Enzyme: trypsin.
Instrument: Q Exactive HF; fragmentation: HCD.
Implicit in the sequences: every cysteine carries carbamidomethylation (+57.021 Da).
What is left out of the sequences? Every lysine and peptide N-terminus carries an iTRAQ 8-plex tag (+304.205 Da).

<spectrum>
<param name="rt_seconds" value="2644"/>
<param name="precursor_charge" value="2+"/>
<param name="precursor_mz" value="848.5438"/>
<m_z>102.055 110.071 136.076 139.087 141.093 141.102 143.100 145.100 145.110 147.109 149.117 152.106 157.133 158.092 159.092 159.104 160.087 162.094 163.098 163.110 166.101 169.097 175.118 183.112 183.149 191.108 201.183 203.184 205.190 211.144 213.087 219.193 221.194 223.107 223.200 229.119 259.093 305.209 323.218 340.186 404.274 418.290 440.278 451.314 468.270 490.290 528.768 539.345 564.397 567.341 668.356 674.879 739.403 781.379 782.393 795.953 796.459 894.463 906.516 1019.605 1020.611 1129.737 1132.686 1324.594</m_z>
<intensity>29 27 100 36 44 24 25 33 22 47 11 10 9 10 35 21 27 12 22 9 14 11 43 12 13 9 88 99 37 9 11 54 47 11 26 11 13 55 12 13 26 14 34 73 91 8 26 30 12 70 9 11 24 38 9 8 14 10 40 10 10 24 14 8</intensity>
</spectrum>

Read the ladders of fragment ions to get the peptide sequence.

Since the precursor at m/z 848.5438 has charge 2+, its neutral mass is 1695.073 Da.

y series, C-terminal residue first, counted from water plus a proton (19.018):
y1 451.314: +432.296 = K(+304.21)
y2 564.397: +113.083 = L/I
y 1129.737: +565.340 = an unread stretch
Between the last y ion and the whole peptide (MH+): 566.34 = possibly V + Y, after taking off the terminal +304.21 (order not shown)

b series, N-terminal end first, starting from the mass of a proton (1.007):
b1 468.270: +467.263 = Y with the terminal +304.21
b2 567.341: +99.071 = V
b 906.516: +339.175 = an unread stretch
b 1019.605: +113.089 = L/I
b 1132.686: +113.081 = L/I
Delta (MH+ - H2O - last b): 545.38 = possibly K(+304.21) + L/I (order not shown)

Result: YV(339.175 Da)LLLK, incomplete where a mass is shown. L = Leu or Ile.

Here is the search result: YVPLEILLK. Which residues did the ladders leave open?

339.175 Da is PLE, whose residues add up to 339.179.
Whole peptide: calculated 1695.080 Da, measured 1695.073.

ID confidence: near certain
What each peak is:
immonium E: 102.055
immonium Y: 136.076
intact tag: 305.209
internal PLE: 340.186
a1: 440.278
y1: 451.314
b1: 468.270
a2: 539.345
y2: 564.397
b2: 567.341
b5: 906.516
b6: 1019.605
b6 isotope: 1020.611
y7: 1129.737
b7: 1132.686